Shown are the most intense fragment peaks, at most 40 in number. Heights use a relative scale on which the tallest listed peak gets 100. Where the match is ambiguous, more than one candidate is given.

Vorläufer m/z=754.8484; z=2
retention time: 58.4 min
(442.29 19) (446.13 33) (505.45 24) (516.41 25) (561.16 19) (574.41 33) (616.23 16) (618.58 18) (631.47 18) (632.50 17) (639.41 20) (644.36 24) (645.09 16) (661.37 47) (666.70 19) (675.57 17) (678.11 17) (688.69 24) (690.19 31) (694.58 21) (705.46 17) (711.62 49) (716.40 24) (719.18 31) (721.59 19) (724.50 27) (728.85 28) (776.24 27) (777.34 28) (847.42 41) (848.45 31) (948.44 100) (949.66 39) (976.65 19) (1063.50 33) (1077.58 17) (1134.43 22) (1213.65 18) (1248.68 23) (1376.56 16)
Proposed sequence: FLNGETADSKPDTN
Posterior probability: 99%
Elemental formula: C63H97N17O26
Protein match: Beta-glucosidase (LOC123071710, A0A9R1JWA7)
Protein positions: 470-483
Neutral mass: 1507.682 Da
Identified fragments:
(442.29 19)[?] (446.13 33)[y4] (505.45 24)[?] (516.41 25)[?] (561.16 19)[b5] (574.41 33)[y5] (616.23 16)[?] (618.58 18)[?] (631.47 18)[?] (632.50 17)[?] (639.41 20)[?] (644.36 24)[b6-H2O or y6-NH3] (645.09 16)[?] (661.37 47)[y6] (666.70 19)[?] (675.57 17)[?] (678.11 17)[?] (688.69 24)[?] (690.19 31)[?] (694.58 21)[?] (705.46 17)[?] (711.62 49)[?] (716.40 24)[b7-NH3] (719.18 31)[?] (721.59 19)[?] (724.50 27)[?] (728.85 28)[?] (776.24 27)[y7] (777.34 28)[?] (847.42 41)[y8] (848.45 31)[?] (948.44 100)[y9] (949.66 39)[?] (976.65 19)[?] (1063.50 33)[b10] (1077.58 17)[y10] (1134.43 22)[y11] (1213.65 18)[?] (1248.68 23)[y12] (1376.56 16)[b13]

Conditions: The study covers Triticum aestivum and [Pennisetum] glaucum subsp. monodii. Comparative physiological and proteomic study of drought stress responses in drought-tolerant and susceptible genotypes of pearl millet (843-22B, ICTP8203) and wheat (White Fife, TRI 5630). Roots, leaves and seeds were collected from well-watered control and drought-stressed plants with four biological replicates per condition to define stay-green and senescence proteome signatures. The sample: extract: total protein, SDS-PAGE pre-fractionated, in-gel tryptic digest. The peptides come from proteins digested with trypsin. Data were collected with CID fragmentation on LTQ Orbitrap Elite. Fragment m/z values are accurate only to about 0.5.